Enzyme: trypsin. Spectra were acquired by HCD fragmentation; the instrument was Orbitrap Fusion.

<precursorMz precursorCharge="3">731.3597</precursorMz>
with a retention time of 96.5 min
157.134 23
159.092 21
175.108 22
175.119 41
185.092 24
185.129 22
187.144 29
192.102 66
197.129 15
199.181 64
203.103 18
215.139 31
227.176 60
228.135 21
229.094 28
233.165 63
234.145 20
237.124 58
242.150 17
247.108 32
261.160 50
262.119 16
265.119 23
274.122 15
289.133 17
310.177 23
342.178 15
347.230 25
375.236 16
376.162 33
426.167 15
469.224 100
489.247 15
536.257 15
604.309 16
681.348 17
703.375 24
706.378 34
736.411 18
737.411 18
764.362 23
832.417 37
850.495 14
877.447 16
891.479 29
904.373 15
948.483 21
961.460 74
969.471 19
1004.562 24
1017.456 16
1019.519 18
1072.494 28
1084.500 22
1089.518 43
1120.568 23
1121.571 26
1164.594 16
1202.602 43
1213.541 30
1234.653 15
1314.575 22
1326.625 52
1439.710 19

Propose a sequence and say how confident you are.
{"YTLNNFILEDC(cam)KEELYK": 0.99}

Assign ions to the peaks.
* 310.18 = y2
* 681.35 = y5
* 969.47 = y7
* 1084.50 = y8
* 1213.54 = y9
* 1326.63 = y10
* 1439.71 = y11
* 265.12 = b2
* 247.11 = b2-H2O
* 237.12 = a2
Looks chimeric with: FLLQEEVNDLSR [z=2] - y1 175.12, b2 261.16, y3 375.24, y5 604.31, y6 703.38, y7 832.42, y8 961.46, y9 1089.52, y10 1202.60